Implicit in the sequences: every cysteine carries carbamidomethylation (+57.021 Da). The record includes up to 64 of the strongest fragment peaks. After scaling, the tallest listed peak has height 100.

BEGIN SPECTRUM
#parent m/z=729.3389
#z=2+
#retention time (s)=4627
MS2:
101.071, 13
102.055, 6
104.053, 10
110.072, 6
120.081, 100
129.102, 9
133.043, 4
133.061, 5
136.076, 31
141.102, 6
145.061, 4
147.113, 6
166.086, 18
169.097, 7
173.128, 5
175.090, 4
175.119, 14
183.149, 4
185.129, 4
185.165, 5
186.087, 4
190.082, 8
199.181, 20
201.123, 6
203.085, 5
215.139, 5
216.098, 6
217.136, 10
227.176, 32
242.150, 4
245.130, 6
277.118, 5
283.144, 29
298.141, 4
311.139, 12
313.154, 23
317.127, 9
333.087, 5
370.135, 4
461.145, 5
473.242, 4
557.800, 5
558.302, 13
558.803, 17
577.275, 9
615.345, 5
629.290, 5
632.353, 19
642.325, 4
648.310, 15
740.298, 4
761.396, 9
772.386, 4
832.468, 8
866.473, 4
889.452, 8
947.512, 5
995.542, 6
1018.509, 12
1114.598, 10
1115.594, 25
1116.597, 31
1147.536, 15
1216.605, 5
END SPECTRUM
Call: YFEEQIASWER 99%
Calculated monoisotopic mass: 1456.6623 Da | Precursor error: +0.7 ppm | Cleavages seen: 6 of 10 | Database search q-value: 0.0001 | Organism: Giardia intestinalis | Stretches of unproven order: Y1-F2, S8-E10
Labelled peaks:
175.12,y1
577.28,y4
648.31,y5
761.40,y6
889.45,y7
1147.54,y9
311.14,b2
283.14,a2
101.07,Imm-Q
102.06,Imm-E
120.08,Imm-F
136.08,Imm-Y

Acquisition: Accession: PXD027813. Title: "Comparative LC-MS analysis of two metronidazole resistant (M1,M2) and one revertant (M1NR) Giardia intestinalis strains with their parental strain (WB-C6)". The sample was prepared from Giardia lamblia ATCC 50803. Experimental condition: material: trophozoite cells; medium: TYI-S-33; strain: WB-C6; genotype: parental, metronidazole sensitive. The sample was digested using trypsin. The measurements used Q Exactive Plus as the mass spectrometer and HCD for fragmentation.